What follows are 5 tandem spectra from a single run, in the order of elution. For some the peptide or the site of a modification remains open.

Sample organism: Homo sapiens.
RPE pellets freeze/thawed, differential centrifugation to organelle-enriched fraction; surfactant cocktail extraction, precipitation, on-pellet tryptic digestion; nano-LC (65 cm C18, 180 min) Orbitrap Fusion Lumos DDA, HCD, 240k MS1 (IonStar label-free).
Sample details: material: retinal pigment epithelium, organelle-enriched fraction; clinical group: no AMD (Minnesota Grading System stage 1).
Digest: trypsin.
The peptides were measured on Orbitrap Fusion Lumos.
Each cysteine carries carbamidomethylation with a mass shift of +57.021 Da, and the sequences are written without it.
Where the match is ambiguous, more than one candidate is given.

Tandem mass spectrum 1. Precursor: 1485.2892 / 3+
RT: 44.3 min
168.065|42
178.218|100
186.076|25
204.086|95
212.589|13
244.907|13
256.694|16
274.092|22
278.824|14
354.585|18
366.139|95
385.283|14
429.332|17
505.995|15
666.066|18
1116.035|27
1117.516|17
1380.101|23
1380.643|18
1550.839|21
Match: unassigned
Neutral mass: 4452.846 Da

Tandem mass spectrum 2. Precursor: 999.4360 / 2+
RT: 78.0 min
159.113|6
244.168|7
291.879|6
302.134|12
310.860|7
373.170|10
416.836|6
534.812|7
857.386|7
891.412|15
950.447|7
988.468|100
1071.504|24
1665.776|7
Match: no peptide assigned
Neutral mass: 1996.857 Da

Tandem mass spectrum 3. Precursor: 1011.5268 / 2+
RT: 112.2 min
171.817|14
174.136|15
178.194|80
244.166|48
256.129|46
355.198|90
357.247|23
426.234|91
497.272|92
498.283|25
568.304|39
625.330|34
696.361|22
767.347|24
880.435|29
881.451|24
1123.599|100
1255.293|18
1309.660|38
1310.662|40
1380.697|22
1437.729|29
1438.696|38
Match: unknown
Neutral mass: 2021.039 Da

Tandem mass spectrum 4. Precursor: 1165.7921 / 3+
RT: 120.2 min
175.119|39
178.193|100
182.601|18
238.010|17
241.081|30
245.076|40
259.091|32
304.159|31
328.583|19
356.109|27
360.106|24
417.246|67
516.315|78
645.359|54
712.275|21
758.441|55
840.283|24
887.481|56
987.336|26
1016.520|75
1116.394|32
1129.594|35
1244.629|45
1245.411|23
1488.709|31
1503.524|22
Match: unidentified
Neutral mass: 3494.354 Da

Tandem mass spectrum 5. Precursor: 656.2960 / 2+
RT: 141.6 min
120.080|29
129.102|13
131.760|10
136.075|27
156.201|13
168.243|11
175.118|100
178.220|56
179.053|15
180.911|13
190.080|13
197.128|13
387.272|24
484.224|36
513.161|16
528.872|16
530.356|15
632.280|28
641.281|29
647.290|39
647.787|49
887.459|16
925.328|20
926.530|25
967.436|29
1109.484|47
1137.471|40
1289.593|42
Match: unknown
Neutral mass: 1310.577 Da